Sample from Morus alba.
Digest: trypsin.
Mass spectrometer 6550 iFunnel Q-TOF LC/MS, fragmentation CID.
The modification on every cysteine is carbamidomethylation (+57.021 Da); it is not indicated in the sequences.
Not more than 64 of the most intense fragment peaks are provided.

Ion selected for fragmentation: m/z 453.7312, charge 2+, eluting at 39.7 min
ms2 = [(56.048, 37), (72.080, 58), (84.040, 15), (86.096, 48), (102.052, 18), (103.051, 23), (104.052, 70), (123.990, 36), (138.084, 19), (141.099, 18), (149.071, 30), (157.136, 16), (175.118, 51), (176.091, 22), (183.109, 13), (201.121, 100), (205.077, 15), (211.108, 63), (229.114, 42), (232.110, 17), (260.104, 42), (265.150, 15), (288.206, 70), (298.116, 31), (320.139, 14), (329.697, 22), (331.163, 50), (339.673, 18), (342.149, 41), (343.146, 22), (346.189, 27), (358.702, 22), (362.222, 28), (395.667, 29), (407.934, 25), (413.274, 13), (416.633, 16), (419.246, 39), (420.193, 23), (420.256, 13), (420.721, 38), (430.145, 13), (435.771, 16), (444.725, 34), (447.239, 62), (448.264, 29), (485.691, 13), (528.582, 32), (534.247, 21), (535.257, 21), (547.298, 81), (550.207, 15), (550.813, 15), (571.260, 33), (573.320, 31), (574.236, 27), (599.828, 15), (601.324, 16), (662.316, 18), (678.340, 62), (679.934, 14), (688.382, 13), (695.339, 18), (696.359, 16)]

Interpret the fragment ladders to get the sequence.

The precursor ion (m/z 453.7312, charge 2+) has a neutral mass of 905.448 Da.

y series, C-terminal end first, starting from the mass of water plus a proton (19.018):
y1 175.118: +156.100 = R
y2 288.206: +113.088 = L/I
y3 419.246: +131.040 = M
y4 547.298: +128.052 = Q
y5 678.340: +131.042 = M
From: last y ion; to: whole peptide (MH+); difference: 228.12 = a gap (could be D + L/I, or E + V, in either order)

So far the sequence reads <228.12>MQMLR, with masses in place of the unread parts. Any L could be I.

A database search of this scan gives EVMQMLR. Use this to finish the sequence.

The gap of 228.12 is EV, calculated 228.111.
Total: 905.446 Da calculated, 905.448 Da from the precursor.

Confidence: 98%
Peak annotations:
| m/z | ion |
|---|---|
| 175.118 | y1 |
| 288.206 | y2 |
| 419.246 | y3 |
| 547.298 | y4 |
| 678.340 | y5 |
| 339.673 | y5++ |
| 229.114 | b2 |
| 331.163 | y5-NH3++ |
| 211.108 | b2-H2O |
| 342.149 | b3-H2O |
| 201.121 | a2 |
| 444.725 | precursor-H2O++ |
| 232.110 | internal MQ-CO |
| 260.104 | internal MQ |
| 72.080 | imm V |
| 86.096 | imm L/I |
| 104.052 | imm M |